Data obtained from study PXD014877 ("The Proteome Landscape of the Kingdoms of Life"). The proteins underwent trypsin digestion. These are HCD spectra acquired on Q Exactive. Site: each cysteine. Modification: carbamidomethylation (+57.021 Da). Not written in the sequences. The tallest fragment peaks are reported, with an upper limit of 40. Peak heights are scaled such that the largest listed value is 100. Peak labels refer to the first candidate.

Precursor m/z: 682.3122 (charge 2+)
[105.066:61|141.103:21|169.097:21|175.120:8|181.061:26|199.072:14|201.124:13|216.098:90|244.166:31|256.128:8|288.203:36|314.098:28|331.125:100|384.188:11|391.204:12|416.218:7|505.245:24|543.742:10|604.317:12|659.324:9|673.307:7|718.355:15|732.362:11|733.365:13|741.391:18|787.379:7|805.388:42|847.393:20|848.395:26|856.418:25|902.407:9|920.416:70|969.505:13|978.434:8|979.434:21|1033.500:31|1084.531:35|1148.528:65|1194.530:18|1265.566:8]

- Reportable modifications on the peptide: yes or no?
  Yes. Reportable: oxidation on M10.

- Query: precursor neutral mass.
  1362.610 Da, from (m/z − 1.00728) × 2.

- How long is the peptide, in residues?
  The peptide has 12 residues.

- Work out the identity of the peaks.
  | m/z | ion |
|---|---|
| 199.072 | b2-NH3 |
| 216.098 | b2 |
| 244.166 | y2 |
| 314.098 | b3-NH3 |
| 331.125 | b3 |
| 391.204 | y3 |
| 505.245 | y4 |
| 604.317 | y5 |
| 673.307 | precursor-H2O(2+) |
| 718.355 | y6 |
| 741.391 | y7-CH4SO |
| 787.379 | y7-H2O |
| 805.388 | y7 |
| 856.418 | y8-CH4SO |
| 902.407 | y8-H2O |
| 920.416 | y8 |
| 969.505 | y9-CH4SO |
| 1033.500 | y9 |
| 1084.531 | y10-CH4SO |
| 1148.528 | y10 |

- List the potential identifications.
  SQDLDSNVNM[Oxidation]PK (prob. 0.99)

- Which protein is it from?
  Gem-associated protein 2 (GEMIN2, A0A8V0XY21, Gallus gallus), residues 134 to 145 (other genes whose proteins hold it: 1).